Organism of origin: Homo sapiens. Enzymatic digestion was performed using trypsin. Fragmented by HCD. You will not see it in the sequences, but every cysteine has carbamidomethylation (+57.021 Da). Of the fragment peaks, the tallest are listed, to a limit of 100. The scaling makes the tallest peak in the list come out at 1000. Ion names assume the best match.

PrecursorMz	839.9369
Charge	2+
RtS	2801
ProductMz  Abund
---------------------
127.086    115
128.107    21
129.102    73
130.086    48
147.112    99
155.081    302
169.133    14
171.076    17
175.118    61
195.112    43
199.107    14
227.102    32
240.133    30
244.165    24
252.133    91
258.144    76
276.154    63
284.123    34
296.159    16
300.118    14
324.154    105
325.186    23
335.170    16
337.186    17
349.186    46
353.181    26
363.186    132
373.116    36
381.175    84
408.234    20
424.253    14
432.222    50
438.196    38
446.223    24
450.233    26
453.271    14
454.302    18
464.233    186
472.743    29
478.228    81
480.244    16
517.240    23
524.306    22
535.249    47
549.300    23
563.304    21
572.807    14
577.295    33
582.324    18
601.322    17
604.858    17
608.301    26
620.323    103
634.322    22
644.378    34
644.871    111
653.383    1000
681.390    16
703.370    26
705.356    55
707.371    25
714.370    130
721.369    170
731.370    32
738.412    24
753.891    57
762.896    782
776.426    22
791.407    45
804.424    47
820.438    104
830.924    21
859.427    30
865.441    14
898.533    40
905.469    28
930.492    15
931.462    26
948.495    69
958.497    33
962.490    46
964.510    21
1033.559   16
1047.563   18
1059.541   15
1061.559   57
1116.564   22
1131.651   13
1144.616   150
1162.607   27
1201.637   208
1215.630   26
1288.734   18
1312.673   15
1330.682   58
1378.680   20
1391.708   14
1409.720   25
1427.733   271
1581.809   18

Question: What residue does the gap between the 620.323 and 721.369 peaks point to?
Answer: The match is threonine (T): gap 101.046, residue mass 101.048.

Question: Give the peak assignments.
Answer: {"147.112": "y1", "276.154": "y2", "363.186": "y3", "464.233": "y4", "563.304": "y5", "620.323": "y6", "721.369": "y7", "820.438": "y8", "948.495": "y9", "1047.563": "y10", "1144.616": "y11", "572.807": "y11++", "1201.637": "y12", "601.322": "y12++", "1330.682": "y13", "1427.733": "y14", "714.370": "y14++", "762.896": "y15++", "1581.809": "y16", "791.407": "y16++", "155.081": "b2", "252.133": "b3", "349.186": "b4", "478.228": "b5", "535.249": "b6", "731.370": "b8", "859.427": "b9", "958.497": "b10", "1059.541": "b11", "1116.564": "b12", "1215.630": "b13", "129.102": "y1-H2O", "130.086": "y1-NH3", "258.144": "y2-H2O", "446.223": "y4-H2O", "930.492": "y9-H2O", "931.462": "y9-NH3", "1312.673": "y13-H2O", "1409.720": "y14-H2O", "753.891": "y15-H2O++", "517.240": "b6-H2O", "127.086": "a2", "450.233": "a5", "703.370": "a8", "830.924": "precursor-H2O++", "195.112": "int PP", "199.107": "int PE-CO", "227.102": "int PE", "284.123": "int PEG", "324.154": "int PPE", "325.186": "int PVQ", "381.175": "int GPPE", "424.253": "int PVQV", "480.244": "int PEGPV", "577.295": "int PPEGPV", "582.324": "int PVQVTG", "608.301": "int PEGPVQ"}

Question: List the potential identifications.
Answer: PGPPEGPVQVTGVTSEK (confidence 0.99)

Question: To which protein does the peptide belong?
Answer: Titin (TTN, Q8WZ42), residues 24646 to 24662.

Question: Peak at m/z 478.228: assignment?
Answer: Peak at m/z 478.228, assigned b5: the first 5 residues (PGPPE), charge 1+.